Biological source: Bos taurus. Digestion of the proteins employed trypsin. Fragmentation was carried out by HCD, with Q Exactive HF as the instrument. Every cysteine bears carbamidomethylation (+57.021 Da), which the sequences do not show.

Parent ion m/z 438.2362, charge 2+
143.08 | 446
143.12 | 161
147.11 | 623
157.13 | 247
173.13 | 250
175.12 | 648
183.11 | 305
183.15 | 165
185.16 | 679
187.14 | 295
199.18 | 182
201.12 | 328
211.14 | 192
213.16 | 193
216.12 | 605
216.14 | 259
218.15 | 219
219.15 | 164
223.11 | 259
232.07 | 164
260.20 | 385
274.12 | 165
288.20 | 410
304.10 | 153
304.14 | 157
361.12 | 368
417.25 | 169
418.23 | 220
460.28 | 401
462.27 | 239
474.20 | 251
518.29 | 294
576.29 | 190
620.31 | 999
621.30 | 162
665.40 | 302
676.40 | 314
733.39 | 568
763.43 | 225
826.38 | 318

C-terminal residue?
K, lysine.

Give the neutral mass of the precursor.
Subtract 1.00728 from the m/z and multiply the result by 2: 874.458 Da.

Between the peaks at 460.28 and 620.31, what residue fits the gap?
The two peaks differ by 160.03; this matches cysteine (C) with carbamidomethylation, residue mass 160.03.

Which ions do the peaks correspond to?
147.11 y_1 +K
260.20 y_2 +L
460.28 y_4 +AE
620.31 y_5 +C
733.39 y_6 +L
143.08 b_2 +AA
361.12 internal-CAE
474.20 internal-LCAE

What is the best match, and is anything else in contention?
- AALCAELK 99%

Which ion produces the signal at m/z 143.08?
What appears at m/z 143.08 is b_2, namely the first 2 residues (AA), charge 1+.